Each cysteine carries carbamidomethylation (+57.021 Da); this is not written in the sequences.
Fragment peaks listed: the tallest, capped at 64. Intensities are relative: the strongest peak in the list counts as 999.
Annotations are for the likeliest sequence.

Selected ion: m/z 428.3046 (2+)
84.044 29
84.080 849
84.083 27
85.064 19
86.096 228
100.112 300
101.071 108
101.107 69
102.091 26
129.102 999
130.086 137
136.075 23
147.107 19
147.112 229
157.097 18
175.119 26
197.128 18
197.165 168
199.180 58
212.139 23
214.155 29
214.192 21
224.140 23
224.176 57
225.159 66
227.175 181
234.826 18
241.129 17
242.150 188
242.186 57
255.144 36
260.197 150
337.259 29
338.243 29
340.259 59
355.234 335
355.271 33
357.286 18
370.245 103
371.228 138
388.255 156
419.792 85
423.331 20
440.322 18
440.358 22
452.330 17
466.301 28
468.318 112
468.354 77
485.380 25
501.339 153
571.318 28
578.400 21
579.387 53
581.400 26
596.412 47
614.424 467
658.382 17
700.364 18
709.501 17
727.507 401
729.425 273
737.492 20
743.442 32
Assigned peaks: {"y1": 147.112, "y2": 260.197, "y3": 388.255, "y4": 501.339, "y5": 614.424, "y6": 727.507, "b2": 242.186, "b3": 355.271, "b4": 468.354, "b5": 596.412, "b6": 709.501, "y1-H2O": 129.102, "y1-NH3": 130.086, "y3-H2O": 370.245, "y3-NH3": 371.228, "b2-H2O": 224.176, "b2-NH3": 225.159, "b3-H2O": 337.259, "b3-NH3": 338.243, "b5-H2O": 578.400, "b5-NH3": 579.387, "a1": 101.107, "a2": 214.192, "a4": 440.358, "prec-NH3++": 419.792, "internal-LLI": 340.259, "internal-LIQ": 355.234, "internal-LLIQ": 468.318, "Imm-Q-NH3": 84.044, "Imm-K-NH3": 84.080, "Imm-L/I": 86.096, "Imm-Q": 101.071}
Match: KLLIQIK 99%
Modifications: none
Monoisotopic mass: 854.5953 Da
Mass error: -0.8 ppm
Bond coverage: 6 of 6
Neutral mass: 854.595 Da
Stretches of unproven order: none

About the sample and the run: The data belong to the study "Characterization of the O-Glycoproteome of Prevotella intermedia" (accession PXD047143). This sample is of Prevotella intermedia ATCC 25611 = DSM 20706 origin. Conditions of this sample: strain: ATCC 25611. Cleavage enzyme: trypsin. Mass spectrometer: Orbitrap Fusion Lumos.